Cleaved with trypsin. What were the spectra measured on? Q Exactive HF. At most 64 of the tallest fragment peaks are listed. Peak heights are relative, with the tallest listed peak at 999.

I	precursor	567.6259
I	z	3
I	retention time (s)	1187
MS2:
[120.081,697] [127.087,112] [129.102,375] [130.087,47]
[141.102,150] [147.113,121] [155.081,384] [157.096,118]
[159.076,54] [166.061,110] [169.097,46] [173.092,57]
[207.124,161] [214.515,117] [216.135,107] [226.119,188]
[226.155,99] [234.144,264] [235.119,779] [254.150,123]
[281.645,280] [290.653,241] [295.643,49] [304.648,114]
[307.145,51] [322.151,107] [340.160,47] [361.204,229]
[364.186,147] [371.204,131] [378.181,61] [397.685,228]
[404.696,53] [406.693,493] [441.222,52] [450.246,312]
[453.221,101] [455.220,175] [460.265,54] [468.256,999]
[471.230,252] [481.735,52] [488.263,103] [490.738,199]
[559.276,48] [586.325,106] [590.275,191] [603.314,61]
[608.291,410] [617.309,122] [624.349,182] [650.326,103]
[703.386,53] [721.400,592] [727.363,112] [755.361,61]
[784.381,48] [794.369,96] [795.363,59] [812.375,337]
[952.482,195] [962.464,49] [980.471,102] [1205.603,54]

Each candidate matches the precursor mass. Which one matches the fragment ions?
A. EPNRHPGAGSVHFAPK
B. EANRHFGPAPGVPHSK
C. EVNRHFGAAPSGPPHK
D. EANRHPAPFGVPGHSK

Answer: B
Matched fragment ions of the b and y series: 1 for A, 18 for B, 1 for C and 7 for D.

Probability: 99%
Assigned peaks:
mz,ion
147.113,y1
234.144,y2
371.204,y3
468.256,y4
624.349,y6
721.400,y7
361.204,y7^2+
471.230,b4
608.291,b5
304.648,b5^2+
755.361,b6
378.181,b6^2+
812.375,b7
406.693,b7^2+
455.220,b8^2+
980.471,b9
490.738,b9^2+
617.309,b12^2+
129.102,y1-H2O
130.087,y1-NH3
216.135,y2-H2O
450.246,y4-H2O
226.119,y4-NH3^2+
703.386,y7-H2O
453.221,b4-H2O
590.275,b5-H2O
295.643,b5-H2O^2+
794.369,b7-H2O
397.685,b7-H2O^2+
962.464,b9-H2O
481.735,b9-H2O^2+
173.092,a2
727.363,a6
784.381,a7
127.087,int GP-CO
141.102,int PA-CO
155.081,int GP
157.096,int GV
169.097,int PA
207.124,int PH-CO
235.119,int PH
254.150,int PGV
322.151,int PHS
488.263,int PGVPH
120.081,F immonium